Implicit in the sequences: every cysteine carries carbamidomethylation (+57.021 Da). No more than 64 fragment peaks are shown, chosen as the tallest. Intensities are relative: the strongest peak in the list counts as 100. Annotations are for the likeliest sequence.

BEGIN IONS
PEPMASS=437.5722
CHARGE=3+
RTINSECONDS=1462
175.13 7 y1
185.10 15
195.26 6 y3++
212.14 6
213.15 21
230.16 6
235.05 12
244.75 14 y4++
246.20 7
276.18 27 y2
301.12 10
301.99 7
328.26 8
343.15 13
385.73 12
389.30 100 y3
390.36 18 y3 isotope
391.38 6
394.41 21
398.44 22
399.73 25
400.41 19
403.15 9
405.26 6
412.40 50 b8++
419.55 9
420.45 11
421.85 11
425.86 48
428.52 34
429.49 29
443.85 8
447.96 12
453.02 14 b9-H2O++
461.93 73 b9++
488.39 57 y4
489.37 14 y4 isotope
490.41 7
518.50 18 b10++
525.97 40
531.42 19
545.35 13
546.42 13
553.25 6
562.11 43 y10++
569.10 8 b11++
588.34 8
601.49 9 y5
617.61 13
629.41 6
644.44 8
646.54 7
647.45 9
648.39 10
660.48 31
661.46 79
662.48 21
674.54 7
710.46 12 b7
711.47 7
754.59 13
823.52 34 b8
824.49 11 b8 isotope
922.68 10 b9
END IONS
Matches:
- STDHPTALVLTR, very strong
Formula: C56H95N17O19 | Monoisotopic mass: 1309.6990 Da | Precursor error: -3.2 ppm | Intensity explained: 43% | Bond coverage: 6 of 11 | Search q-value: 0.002 | Taxon: Bacillus subtilis | Observed mass: 1309.695 Da | Termini: one end was not made by the enzyme | Order not fixed by the main ion series: S1-T2, D3-A7

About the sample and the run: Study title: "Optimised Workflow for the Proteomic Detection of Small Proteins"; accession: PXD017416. The biological source of the sample is Bacillus subtilis subsp. subtilis str. 168. Sample conditions: strain: 168 trp+; material: cells (intracellular proteins); extract: Arg-C digest; method: LTQ Orbitrap Elite, CID. Frag. method: CID. MS2 resolution: low (0.5 m/z tolerance).